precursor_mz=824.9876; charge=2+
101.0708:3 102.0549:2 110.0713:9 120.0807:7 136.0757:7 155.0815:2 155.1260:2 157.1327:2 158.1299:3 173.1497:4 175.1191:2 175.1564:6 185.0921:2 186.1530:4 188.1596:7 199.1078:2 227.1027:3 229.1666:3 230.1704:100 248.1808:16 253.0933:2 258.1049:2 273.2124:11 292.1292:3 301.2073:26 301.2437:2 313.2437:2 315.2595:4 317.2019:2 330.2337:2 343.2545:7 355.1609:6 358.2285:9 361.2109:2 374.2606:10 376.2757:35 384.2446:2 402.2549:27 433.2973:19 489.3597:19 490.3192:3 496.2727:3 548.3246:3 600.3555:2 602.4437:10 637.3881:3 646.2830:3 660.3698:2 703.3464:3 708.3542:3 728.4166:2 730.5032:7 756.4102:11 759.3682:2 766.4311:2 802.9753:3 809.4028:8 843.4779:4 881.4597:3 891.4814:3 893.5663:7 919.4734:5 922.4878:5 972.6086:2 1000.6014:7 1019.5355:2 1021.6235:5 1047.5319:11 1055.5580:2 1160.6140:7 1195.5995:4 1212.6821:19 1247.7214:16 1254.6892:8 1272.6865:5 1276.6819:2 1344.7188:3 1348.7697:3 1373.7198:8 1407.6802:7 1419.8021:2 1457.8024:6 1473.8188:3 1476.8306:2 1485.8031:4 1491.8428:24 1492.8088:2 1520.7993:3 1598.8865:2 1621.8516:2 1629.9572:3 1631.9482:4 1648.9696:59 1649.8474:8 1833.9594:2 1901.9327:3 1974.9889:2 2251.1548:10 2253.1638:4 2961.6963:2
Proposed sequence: [+229.1629]-ATPEQYQILK[+229.1629] - 0.99
Precursor error: +0.3 ppm | Species: Homo sapiens | Precursor neutral mass: 1647.961 Da
Labelled peaks:
  101.0708 Q immonium
  102.0549 E immonium
  136.0757 Y immonium
  230.1704 cleaved tag
  273.2124 a1
  301.2073 b1
  355.1609 int(PEQ)
  374.2606 a2
  376.2757 y1
  384.2446 b2-H2O
  402.2549 b2
  489.3597 y2
  602.4437 y3
  646.2830 int(PEQYQ)
  728.4166 a5
  730.5032 y4
  756.4102 b5
  759.3682 int(PEQYQI)
  891.4814 a6
  893.5663 y5
  919.4734 b6
  1019.5355 a7
  1021.6235 y6
  1047.5319 b7
  1160.6140 b8
  1247.7214 y8
  1348.7697 y9
  1648.9696 p

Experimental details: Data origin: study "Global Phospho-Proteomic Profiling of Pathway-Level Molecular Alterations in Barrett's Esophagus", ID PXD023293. In terms of species, the sample is from Homo sapiens. Experimental condition: material: esophageal biopsy; multiplexed: Barrett's esophagus, paired adjacent normal and non-Barrett's control biopsies. The peptides result from digestion with trypsin. Measurements were performed with Q Exactive HF-X as the instrument. These are deconvoluted peaks, so an ion of higher charge, the precursor included, can appear at its 1+ m/z.